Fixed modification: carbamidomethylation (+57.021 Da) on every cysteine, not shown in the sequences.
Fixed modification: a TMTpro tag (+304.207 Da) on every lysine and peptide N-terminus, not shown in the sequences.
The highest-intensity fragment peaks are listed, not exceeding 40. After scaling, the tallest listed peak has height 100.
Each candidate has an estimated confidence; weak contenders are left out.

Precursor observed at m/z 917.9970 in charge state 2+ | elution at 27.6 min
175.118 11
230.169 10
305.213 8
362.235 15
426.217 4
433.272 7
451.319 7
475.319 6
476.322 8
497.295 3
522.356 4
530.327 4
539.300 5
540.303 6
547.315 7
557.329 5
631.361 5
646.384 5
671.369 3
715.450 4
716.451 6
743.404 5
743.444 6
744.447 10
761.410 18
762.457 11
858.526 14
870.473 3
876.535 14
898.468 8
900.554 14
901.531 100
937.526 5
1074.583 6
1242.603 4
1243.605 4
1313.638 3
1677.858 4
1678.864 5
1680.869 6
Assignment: QNVDHSQEAAK
Confidence: 99%
Formula: C65[13C]14H129N19[15N]4O26
Explained intensity: 25%
Cleavages seen: 8 of 10
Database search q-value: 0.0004
Source protein: Sulfhydryl oxidase 1 (QSOX1, O00391)
Order not shown by the fragments: S6-E8
What each peak is:
175.118 11 unknown
230.169 10 unknown
305.213 8 whole tag
362.235 15 unknown
426.217 4 unknown
433.272 7 b1
451.319 7 y1
475.319 6 unknown
476.322 8 unknown
497.295 3 unknown
522.356 4 y2
530.327 4 unknown
539.300 5 unknown
540.303 6 unknown
547.315 7 b2
557.329 5 unknown
631.361 5 unknown
646.384 5 b3
671.369 3 unknown
715.450 4 unknown
716.451 6 unknown
743.404 5 b4-H2O
743.444 6 unknown
744.447 10 unknown
761.410 18 b4
762.457 11 unknown
858.526 14 unknown
870.473 3 a5
876.535 14 unknown
898.468 8 b5
900.554 14 unknown
901.531 100 unknown
937.526 5 y6
1074.583 6 y7
1242.603 4 b8
1243.605 4 b8 13C
1313.638 3 b9
1677.858 4 unknown
1678.864 5 unknown
1680.869 6 unknown

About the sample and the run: The material is from Homo sapiens. Sample details: strain: IMR-90; material: lung fibroblast culture supernatant (secretome); method: TMT multiplexed, Orbitrap Fusion Lumos; extract: tryptic peptides. Enzyme: trypsin.